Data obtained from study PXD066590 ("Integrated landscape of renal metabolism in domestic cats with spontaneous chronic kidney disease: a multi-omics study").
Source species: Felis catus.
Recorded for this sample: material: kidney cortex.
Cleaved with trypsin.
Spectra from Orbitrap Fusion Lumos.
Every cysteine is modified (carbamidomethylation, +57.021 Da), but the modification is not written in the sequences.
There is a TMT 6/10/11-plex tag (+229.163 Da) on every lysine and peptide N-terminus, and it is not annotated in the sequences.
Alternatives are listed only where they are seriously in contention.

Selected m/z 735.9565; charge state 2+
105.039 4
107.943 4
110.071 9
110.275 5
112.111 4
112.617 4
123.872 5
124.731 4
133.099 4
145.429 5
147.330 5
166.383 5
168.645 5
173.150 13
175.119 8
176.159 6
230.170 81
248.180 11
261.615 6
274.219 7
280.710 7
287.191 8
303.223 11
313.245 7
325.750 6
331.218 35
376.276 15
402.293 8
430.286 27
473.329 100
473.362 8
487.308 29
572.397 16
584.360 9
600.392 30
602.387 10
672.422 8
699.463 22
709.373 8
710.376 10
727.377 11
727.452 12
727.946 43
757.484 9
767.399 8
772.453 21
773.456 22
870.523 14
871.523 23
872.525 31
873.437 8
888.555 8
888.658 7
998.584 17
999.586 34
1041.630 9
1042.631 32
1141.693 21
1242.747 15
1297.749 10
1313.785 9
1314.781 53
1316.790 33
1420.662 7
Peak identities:
376.276 y1 +K
473.329 y2 +P
772.453 y5 +GNQ
871.523 y6 +V
1041.630 y8 +GI
331.218 b1 +T
430.286 b2 +V
487.308 b3 +G
600.392 b4 +I
699.463 b5 +V
870.523 b7 +GN
998.584 b8 +Q
584.360 y3-NH3
303.223 a1
402.293 a2
572.397 a4
230.170 tag ion
Assignment: TVGIVGNQPK
Conf.: firm
Chemical formula: C60[13C]8H117N15[15N]2O18; Calculated monoisotopic mass: 1469.8972 Da; Error: +0.9 ppm; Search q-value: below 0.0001; Protein match: Propionyl-CoA carboxylase beta chain, mitochondrial (PCCB, A0ABI7ZH36); Order not fixed by the main ion series: G6-N7